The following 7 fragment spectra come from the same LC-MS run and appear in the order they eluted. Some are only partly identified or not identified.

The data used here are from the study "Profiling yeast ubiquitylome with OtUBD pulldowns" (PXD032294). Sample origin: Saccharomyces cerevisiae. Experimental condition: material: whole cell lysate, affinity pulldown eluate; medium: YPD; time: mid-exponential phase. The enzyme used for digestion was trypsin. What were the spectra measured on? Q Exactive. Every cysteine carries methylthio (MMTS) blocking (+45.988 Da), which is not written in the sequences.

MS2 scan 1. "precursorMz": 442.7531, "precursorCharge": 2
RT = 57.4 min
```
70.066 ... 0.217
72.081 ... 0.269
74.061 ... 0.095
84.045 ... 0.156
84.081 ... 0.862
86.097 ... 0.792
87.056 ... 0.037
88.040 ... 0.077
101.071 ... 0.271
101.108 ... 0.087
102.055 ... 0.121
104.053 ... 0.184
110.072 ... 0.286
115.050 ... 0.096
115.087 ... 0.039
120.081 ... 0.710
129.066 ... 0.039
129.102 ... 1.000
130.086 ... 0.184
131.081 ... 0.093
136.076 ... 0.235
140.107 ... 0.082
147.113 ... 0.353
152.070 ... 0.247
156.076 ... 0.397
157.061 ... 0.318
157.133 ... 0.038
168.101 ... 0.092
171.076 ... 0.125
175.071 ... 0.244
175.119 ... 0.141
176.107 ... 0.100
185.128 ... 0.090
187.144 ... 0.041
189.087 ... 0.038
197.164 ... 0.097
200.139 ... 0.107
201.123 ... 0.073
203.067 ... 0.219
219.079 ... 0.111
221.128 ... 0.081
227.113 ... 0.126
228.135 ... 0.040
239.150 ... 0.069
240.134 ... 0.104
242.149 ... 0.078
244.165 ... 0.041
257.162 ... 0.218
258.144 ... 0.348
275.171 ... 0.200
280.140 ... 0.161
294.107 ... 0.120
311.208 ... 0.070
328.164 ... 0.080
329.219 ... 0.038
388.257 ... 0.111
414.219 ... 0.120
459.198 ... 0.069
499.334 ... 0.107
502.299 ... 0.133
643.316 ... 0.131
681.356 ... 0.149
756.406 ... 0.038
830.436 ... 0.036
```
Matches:
1) KLALMTAH (confidence 90%)
Peak identities: 84.081: imm K-NH3, 86.097: imm L/I, 156.076: y1, 110.072: imm H, 104.053: imm M, 643.316: y6, 227.113: y2, 74.061: imm T, 101.108: a1, 328.164: y3, 459.198: y4, 756.406: y7

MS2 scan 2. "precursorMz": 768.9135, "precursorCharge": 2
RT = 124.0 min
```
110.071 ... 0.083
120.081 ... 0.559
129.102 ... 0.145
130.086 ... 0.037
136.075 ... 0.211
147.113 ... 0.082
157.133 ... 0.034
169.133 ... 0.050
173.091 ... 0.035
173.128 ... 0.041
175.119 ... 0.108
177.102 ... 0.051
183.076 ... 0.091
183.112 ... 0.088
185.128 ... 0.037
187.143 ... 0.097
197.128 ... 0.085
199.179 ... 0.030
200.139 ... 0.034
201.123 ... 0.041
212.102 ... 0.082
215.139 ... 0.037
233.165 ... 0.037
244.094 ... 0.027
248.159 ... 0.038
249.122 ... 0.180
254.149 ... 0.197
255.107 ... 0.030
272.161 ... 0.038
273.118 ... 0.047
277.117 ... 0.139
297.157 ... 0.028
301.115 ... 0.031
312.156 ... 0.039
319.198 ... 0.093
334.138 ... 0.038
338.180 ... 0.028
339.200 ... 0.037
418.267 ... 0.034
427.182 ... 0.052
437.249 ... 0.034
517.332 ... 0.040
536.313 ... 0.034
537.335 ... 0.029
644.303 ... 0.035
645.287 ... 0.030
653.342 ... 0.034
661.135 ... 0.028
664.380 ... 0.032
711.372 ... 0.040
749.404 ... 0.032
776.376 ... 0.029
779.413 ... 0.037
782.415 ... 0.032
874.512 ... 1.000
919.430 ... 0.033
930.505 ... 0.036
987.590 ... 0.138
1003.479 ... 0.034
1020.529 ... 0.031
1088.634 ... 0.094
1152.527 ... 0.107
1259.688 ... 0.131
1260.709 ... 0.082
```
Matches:
1) FEGNTLPIQVVYR at M+1 (confidence 99%)
Peak identities: 874.512: y7, 120.081: imm F, 136.075: imm Y, 249.122: a2, 277.117: b2, 987.590: y8, 1259.688: y11, 175.119: y1, 187.143: internal TL-CO, 1088.634: y9, 197.128: internal TL-H2O, 273.118: internal GNT, 334.138: b3, 215.139: internal TL, 339.200: internal PIQ, 644.303: b6-H2O, 536.313: y4, 437.249: y3, 664.380: y5, 301.115: internal EGN, 645.287: b6-NH3, 255.107: internal GNT-H2O, 537.335: internal PIQVV, 338.180: y2

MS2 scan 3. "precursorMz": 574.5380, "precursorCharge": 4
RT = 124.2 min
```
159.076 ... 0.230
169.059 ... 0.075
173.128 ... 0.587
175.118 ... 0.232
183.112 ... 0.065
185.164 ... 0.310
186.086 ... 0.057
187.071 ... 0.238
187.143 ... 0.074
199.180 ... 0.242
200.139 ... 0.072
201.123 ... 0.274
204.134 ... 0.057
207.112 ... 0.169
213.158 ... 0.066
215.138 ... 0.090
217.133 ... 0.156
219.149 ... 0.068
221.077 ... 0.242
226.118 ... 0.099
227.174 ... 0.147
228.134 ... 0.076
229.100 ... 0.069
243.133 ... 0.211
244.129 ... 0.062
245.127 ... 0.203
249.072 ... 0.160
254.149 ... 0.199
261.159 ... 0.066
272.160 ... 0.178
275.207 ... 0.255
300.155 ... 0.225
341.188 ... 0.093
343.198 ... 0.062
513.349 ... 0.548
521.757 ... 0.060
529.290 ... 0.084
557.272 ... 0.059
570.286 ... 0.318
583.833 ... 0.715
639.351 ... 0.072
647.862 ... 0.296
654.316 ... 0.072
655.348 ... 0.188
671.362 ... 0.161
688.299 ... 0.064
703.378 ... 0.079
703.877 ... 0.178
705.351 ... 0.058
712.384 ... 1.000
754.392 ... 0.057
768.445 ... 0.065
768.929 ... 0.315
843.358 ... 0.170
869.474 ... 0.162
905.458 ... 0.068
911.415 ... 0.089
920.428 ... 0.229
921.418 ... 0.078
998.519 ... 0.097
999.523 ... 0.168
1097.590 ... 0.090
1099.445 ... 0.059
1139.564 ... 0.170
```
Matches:
1) TVAAYSLVLSCPHDSDVVDKK at M+2 (confidence 90%)
Peak identities: 173.128: a2, 570.286: y10++, 201.123: b2, 275.207: y2, 254.149: b3-H2O, 272.160: b3, 1139.564: y10, 905.458: y8, 183.112: b2-H2O, 688.299: y12++, 343.198: b4, 521.757: y9++

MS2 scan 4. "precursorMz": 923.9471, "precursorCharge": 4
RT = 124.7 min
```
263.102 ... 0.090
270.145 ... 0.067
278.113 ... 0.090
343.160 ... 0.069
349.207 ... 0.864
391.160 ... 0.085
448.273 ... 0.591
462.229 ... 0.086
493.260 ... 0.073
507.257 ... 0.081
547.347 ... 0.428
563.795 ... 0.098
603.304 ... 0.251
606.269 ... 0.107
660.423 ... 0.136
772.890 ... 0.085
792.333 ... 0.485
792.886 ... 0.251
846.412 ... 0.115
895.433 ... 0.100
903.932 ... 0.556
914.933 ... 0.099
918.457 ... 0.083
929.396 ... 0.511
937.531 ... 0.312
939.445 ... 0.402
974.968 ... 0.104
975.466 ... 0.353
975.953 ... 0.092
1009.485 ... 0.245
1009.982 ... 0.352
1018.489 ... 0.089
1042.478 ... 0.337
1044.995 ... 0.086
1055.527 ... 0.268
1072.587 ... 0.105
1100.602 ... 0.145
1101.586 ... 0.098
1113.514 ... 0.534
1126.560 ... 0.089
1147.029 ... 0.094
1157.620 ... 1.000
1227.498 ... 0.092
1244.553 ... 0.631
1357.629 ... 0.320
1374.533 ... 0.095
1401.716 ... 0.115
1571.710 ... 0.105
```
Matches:
1) LEGWRPHHIYSSVEDAASAADN[+0.9840]QGYNYIVVTTK (confidence 45%)
2) LEGWRPHHIYSSVEDAASAADNQGYNYIVVTTK at M+1 (confidence 35%)
3) LEGWRPHHIYSSVEDAASAADNQ[+0.9840]GYNYIVVTTK (confidence 10%)
A deamidated peptide is hard to tell from a heavier isotope of the unmodified one.
Peak identities, assuming the first: 1157.620: y10, 349.207: y3, 448.273: y4, 903.932: b15++, 547.347: y5, 939.445: b16++, 1009.982: b18-NH3++, 937.531: y8, 1009.485: b18-H2O++, 1100.602: y9, 660.423: y6, 846.412: b14++, 974.968: b17++, 895.433: b15-NH3++, 563.795: b9++, 1147.029: b21++, 278.113: internal YN, 1018.489: b18++, 1044.995: b19-H2O++, 772.890: b13-H2O++, 507.257: b8++

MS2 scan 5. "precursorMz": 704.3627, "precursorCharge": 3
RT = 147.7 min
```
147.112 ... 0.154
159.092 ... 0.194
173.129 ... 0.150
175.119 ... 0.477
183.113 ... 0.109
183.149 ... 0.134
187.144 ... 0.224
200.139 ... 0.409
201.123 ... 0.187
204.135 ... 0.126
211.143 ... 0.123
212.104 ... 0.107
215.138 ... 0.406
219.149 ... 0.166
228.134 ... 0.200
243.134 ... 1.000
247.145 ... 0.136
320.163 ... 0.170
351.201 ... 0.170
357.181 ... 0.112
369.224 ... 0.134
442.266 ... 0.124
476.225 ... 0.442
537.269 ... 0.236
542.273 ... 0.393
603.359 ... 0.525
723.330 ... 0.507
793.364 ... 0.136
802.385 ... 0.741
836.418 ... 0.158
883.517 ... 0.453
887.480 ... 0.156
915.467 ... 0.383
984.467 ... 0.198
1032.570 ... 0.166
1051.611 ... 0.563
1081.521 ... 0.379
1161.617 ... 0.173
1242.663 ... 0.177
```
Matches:
1) HVTFGPYILGSTLGEGEFGK at M+2 (confidence 99%)
Peak identities: 802.385: b7, 723.330: y7, 542.273: b5, 915.467: b8, 1081.521: y11, 537.269: y5, 351.201: y3, 320.163: b6++, 836.418: y8, 887.480: a8, 147.112: y1, 204.135: y2

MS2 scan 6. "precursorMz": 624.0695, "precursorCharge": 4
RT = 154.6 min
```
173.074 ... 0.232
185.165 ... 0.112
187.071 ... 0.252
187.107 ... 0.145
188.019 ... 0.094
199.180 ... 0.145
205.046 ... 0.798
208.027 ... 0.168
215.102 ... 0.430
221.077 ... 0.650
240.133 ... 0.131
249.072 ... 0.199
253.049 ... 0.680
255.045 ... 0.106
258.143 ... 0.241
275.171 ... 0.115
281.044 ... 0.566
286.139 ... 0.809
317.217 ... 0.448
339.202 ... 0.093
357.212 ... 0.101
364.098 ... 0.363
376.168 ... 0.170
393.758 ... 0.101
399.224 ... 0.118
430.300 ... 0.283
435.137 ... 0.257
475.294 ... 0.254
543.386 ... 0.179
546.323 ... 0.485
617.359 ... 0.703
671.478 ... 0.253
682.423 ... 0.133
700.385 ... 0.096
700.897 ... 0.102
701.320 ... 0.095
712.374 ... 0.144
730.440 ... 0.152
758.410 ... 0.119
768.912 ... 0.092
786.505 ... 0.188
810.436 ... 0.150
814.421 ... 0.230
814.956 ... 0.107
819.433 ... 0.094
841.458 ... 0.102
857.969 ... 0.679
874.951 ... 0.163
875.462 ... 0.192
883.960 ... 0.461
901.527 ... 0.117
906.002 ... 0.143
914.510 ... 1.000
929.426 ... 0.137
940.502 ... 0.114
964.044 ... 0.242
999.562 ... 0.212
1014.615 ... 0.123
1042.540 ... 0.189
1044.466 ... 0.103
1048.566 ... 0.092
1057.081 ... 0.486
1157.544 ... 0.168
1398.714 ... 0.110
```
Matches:
1) MCVDAVLSLDRNDLDDKLIGIK at M+1 (confidence 99%)
Peak identities: 914.510: y16++, 286.139: internal VDA, 253.049: a2, 857.969: y15++, 281.044: b2, 1057.081: y19++, 317.217: y3, 364.098: internal CVD, 430.300: y4, 435.137: internal CVDA, 671.478: y6, 964.044: y17++, 999.562: y18++, 786.505: y7, 543.386: y5, 906.002: y16-NH3++, 1014.615: y9, 399.224: internal DAVL, 901.527: y8, 393.758: y7++, 357.212: internal DKL, 1048.566: y19-NH3++

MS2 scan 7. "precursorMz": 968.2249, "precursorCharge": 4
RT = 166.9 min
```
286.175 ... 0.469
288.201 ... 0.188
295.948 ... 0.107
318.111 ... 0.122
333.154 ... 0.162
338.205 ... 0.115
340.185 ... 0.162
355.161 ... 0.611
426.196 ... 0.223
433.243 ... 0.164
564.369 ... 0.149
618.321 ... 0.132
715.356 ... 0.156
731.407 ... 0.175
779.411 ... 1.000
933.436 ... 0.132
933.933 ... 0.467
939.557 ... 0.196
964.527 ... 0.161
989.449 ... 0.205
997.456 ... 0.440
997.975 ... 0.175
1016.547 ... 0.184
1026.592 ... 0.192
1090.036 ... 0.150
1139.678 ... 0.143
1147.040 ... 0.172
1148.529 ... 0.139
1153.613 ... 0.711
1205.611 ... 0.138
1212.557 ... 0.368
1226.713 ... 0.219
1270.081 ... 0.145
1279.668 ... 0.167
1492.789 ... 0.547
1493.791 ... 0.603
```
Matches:
1) SVVFGQITSGLDQLMDAIQYTETDEYGKPQHELR at M+1 (confidence 90%)
Peak identities: 779.411: y6, 286.175: b3, 933.933: y15++ 13C, 997.456: y16++, 1212.557: y20++, 288.201: y2, 731.407: b7, 1147.040: y19++, 433.243: b4, 333.154: internal FGQ, 964.527: y8, 618.321: b6, 933.436: y15++, 318.111: internal MDA